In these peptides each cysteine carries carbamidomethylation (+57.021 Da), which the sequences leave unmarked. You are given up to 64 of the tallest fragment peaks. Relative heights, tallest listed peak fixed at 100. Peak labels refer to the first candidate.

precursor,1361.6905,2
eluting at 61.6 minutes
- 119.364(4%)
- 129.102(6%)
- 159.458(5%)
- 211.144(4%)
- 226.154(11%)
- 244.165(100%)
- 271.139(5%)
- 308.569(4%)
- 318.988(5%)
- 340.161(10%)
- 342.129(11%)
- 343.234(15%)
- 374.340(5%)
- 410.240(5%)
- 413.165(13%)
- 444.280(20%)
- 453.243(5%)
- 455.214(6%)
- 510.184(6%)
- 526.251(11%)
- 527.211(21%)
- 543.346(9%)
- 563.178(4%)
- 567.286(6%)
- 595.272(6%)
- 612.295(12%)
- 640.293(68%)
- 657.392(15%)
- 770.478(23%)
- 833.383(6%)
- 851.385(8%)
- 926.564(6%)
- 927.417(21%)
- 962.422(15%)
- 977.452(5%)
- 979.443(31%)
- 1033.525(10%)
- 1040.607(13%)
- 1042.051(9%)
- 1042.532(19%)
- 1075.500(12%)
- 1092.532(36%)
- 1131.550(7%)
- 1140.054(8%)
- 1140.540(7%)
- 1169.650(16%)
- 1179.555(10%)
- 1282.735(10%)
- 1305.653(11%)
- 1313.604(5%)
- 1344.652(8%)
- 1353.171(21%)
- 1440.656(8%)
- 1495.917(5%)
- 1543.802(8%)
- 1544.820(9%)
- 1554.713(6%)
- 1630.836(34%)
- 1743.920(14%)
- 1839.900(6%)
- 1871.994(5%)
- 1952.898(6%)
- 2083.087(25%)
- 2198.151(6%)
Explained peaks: y2 at 244.165, y3 at 343.234, y4 at 444.280, y5 at 543.346, y6 at 657.392, y7 at 770.478, y9 at 926.564, y10 at 1040.607, y11 at 1169.650, y12 at 1282.735, y14 at 1543.802, y15 at 1630.836, y16 at 1743.920, y17 at 1871.994, y19 at 2083.087, y19++ at 1042.051, b2 at 211.144, b4 at 455.214, b5 at 526.251, b6 at 640.293, b8 at 851.385, b9 at 979.443, b10 at 1092.532, b11 at 1179.555, b13 at 1440.656, b18 at 1952.898, y1-H2O at 129.102, y2-H2O at 226.154, y19-NH3++ at 1033.525, b8-H2O at 833.383, b9-NH3 at 962.422, b10-NH3 at 1075.500, a6 at 612.295, prec-NH3++ at 1353.171, internal-NGV at 271.139, internal-PNQ at 340.161, internal-PED at 342.129, internal-PEDA at 413.165, internal-PNQI at 453.243, internal-PEDAN at 527.211
Candidates, best first:
1) LPEDANPNQISCTLENGVLNVTVPK (98%)
PTMs: only the fixed ones
Formula: C116H192N32O41S
Monoisotopic mass: 2721.3643 Da
Precursor error: +0.8 ppm
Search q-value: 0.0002
Protein: Seed maturation protein PM31 (PM31, Q9XET1)
Species: Glycine max
Measured neutral mass: 2721.366 Da
Residues whose order the peaks leave open: L1-P2, E3-D4, P7-N8, C12-T13, G17-V18, P24-K25

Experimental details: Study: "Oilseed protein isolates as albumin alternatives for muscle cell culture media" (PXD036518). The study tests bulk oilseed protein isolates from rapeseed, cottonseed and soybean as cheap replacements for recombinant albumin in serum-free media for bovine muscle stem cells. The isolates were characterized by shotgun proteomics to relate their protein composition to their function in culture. Digested with trypsin. Fragmentation: HCD; instrument: Orbitrap Exploris 480.